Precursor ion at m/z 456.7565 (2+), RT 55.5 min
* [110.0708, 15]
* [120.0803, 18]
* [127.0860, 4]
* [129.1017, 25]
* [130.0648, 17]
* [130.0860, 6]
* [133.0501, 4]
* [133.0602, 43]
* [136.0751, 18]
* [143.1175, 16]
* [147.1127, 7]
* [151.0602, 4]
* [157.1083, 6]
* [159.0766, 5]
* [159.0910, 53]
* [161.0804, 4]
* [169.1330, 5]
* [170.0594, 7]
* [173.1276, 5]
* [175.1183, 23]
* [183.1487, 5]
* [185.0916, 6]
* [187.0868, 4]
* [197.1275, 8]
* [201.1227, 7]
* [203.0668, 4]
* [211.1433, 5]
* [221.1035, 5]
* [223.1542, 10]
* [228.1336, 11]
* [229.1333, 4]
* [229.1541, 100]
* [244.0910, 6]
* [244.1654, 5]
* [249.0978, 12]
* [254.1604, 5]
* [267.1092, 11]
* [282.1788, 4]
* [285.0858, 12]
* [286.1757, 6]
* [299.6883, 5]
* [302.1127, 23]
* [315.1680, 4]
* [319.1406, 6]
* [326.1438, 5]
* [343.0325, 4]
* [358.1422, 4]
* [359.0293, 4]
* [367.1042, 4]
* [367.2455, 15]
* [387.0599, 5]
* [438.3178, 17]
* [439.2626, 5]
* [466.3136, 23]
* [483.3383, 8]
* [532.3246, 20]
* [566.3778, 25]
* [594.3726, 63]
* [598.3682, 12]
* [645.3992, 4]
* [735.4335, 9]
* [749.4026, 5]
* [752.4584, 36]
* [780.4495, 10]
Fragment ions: 133.0602 y(1), 319.1406 y(2), 254.1604 b(2), 367.2455 b(3), 466.3136 b(4), 594.3726 b(5), 780.4495 b(6), 302.1127 y(2)-NH3, 438.3178 a(4), 566.3778 a(5), 752.4584 a(6), 159.0910 W immonium
Candidate: RPIVQWN
Assignment confidence: 0.95
Mods: none
Molecular formula: C42H65N13O10
Theoretical neutral mass: 911.4977 Da
Precursor error: +0.8 ppm
Cleavages seen: 5 of 6
Order taken from the database: R1-P2

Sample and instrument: The sample is from Arabidopsis thaliana. Sample conditions: genotype: PRR9:PRR9-GFP transgenic; material: seedlings; treatment: blue light 40 µmol m-2 s-1; time: 5 h blue light from ZT0 (ZT5); medium: MS medium with 3% sucrose; extract: GFP-Trap immunoprecipitation of PRR9-GFP, on-bead trypsin digest. Cleaved with trypsin. Fragmentation: HCD; instrument: Orbitrap Fusion Lumos.